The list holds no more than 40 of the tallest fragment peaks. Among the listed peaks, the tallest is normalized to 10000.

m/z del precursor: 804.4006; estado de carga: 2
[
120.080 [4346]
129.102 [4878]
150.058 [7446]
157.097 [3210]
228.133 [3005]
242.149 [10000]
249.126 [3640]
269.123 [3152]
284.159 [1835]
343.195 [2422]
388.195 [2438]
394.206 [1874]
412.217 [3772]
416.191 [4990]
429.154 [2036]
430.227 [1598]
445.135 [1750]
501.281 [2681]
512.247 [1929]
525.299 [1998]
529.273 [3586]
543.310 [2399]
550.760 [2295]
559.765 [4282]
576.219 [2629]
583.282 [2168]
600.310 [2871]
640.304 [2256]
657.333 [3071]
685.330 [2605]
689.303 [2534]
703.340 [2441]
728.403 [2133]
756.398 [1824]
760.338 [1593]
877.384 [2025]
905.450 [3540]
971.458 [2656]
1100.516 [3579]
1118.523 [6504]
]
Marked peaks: y1 150.058, y2 249.126, y9 905.450, b2 228.133, b5 543.310, b6 703.340, b9 971.458, b10 1118.523, b5-H2O 525.299, b6-H2O 685.330, b10-H2O 1100.516, int IAG 242.149, int PGN 269.123, int QTL 343.195, int PGNF 416.191, int C(cam)PGN 429.154, int PGNFI 529.273, int PGNFIA 600.310, imm(F) 120.080
Shortlist:
#1 VQTLTC(cam)PGNFIAGVM (probable)
Modified residues: carbamidomethylation on C6 | Precursor error: +1.2 ppm | Protein match: Deleted in malignant brain tumors 1 protein-like (LOC116301324, A0A6P8IHA4) | Protein positions: 993-1007 | Measured neutral mass: 1606.787 Da | Specificity: one end was not made by the enzyme | Order not shown by the fragments: V1-Q2, T3-T5, P7-N9, I11-G13

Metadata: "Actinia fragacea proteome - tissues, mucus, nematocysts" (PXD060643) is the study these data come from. The biological material was derived from Actinia fragacea. The proteins underwent trypsin digestion. The measurements were made on Q Exactive HF.